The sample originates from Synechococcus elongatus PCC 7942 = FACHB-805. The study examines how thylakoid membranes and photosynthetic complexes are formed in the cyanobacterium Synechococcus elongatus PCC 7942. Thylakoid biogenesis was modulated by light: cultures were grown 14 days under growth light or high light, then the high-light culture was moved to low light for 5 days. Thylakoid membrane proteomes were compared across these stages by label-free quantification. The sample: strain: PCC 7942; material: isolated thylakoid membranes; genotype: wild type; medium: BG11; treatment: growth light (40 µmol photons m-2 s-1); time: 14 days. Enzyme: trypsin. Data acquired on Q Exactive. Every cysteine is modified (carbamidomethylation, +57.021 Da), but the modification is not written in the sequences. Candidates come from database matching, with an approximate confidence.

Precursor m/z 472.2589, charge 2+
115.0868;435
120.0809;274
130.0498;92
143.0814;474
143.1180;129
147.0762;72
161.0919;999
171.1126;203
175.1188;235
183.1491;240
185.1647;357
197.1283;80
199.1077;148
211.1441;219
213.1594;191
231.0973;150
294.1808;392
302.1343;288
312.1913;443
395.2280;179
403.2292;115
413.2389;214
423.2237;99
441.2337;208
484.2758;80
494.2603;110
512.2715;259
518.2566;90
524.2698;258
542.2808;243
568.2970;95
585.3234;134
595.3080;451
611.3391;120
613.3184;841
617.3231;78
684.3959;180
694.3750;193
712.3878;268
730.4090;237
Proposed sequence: TPLTEAVAAA, 0.99
Elemental formula: C41H70N10O15
Theoretical neutral mass: 942.5022 Da
Error: +1.1 ppm
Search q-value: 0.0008
Peptide ends: one end was not made by the enzyme
Residues whose order the peaks leave open: T1-P2
Ion assignments:
143.0814 y2-H2O
161.0919 y2
171.1126 a2
183.1491 int PL-CO
199.1077 b2
211.1441 int PL
231.0973 int TE
294.1808 b3-H2O
302.1343 int TEA
312.1913 b3
395.2280 b4-H2O
413.2389 b4
441.2337 int PLTE
512.2715 int PLTEA
524.2698 b5-H2O
542.2808 b5
585.3234 a6
595.3080 b6-H2O
611.3391 int PLTEAV
613.3184 b6
684.3959 a7
694.3750 b7-H2O
712.3878 b7